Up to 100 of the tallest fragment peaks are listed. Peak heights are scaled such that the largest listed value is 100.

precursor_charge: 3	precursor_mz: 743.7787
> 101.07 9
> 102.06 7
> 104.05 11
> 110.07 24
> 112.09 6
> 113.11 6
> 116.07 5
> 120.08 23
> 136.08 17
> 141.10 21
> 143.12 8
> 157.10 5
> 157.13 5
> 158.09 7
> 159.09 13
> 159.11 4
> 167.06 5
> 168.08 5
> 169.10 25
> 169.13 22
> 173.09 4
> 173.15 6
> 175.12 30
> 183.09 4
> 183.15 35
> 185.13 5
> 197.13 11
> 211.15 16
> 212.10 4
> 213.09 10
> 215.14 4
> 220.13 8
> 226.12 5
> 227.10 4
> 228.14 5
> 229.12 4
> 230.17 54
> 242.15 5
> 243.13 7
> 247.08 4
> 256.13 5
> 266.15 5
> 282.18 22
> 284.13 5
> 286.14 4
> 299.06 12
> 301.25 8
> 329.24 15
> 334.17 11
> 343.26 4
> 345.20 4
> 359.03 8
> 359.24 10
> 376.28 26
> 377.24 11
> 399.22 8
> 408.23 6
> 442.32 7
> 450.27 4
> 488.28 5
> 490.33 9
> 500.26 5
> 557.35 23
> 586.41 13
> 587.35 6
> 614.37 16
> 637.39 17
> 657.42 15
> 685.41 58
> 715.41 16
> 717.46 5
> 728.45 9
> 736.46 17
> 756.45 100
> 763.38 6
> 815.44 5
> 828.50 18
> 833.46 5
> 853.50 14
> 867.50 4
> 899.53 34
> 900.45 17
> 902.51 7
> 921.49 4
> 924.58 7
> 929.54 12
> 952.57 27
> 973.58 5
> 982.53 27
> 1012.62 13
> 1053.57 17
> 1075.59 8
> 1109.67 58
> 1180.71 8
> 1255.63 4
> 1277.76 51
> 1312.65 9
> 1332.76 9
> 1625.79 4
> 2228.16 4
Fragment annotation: {"imm(Q)": 101.07, "imm(E)": 102.06, "imm(R-NH3)": 112.09, "int(AP-CO)": 141.10, "int(IA-CO)": 157.13, "y1-NH3": 158.09, "int(AP)": 169.10, "int(PV-CO)": 169.13, "y1": 175.12, "int(PI-CO)": 183.15, "int(IA)": 185.13, "int(PV)": 197.13, "int(PI)": 211.15, "int(QV)": 228.14, "int(LD)": 229.12, "cleaved tag": 230.17, "int(IQ)": 242.15, "int(PAP)": 266.15, "int(API)": 282.18, "int(LDG)": 286.14, "a1": 301.25, "b1": 329.24, "y3": 359.24, "b2": 442.32, "y8 2+": 450.27, "y4": 488.28, "b3": 557.35, "y5": 587.35, "b4": 614.37, "a5": 657.42, "b5": 685.41, "y6": 715.41, "a6": 728.45, "b6": 756.45, "y7": 828.50, "b7": 853.50, "y8": 899.53, "a8": 924.58, "b8": 952.57, "y9": 1012.62, "y10": 1109.67, "y11": 1180.71, "y12": 1277.76}
Suggested sequence: [+229.1629]-VLDGAAPVPAPIAIQVEAIR
Estimated confidence: uncertain, 50%
Other possibilities: [+229.1629]-VLDGAAPVPAPLAIQVEAIR - uncertain, 50%
Mass alone cannot separate the I and L versions.
Precursor neutral mass: 2228.314 Da

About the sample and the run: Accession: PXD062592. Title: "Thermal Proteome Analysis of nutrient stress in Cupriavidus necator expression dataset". The sample derives from Cupriavidus necator H16. Experimental condition: strain: H16; material: cells. Cleavage enzyme: trypsin. Instrument | Q Exactive. Where isotope peaks gave a fragment's charge, it was converted to its singly charged m/z.